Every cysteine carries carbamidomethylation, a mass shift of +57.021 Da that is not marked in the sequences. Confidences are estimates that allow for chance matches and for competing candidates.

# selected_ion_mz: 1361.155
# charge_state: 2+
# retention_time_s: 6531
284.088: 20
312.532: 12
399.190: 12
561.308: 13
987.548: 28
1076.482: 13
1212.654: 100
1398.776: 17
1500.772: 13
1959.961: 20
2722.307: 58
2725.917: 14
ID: EGDAFELTCEATGKPQPVMVTWVR [low]
Neutral mass: 2720.295 Da
What each peak is: 284.088 (b3-18), 561.308 (y4), 987.548 (y8), 1212.654 (y10), 1959.961 (y17)

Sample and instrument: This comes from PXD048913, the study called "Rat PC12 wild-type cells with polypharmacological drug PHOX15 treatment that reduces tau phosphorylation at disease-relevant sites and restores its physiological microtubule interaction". The sample comes from Rattus norvegicus. The study tests whether the 2-phenyloxazole compound PHOX15, which inhibits tau aggregation and the tau kinases GSK3β and Cdk5, changes protein levels and phosphorylation in neuronal cells. Neuronally differentiated rat PC12 cells were treated with PHOX15 or DMSO carrier and analysed by label-free proteomics and TiO2-enriched phosphoproteomics. Digested with trypsin. The instrument used was Q Exactive.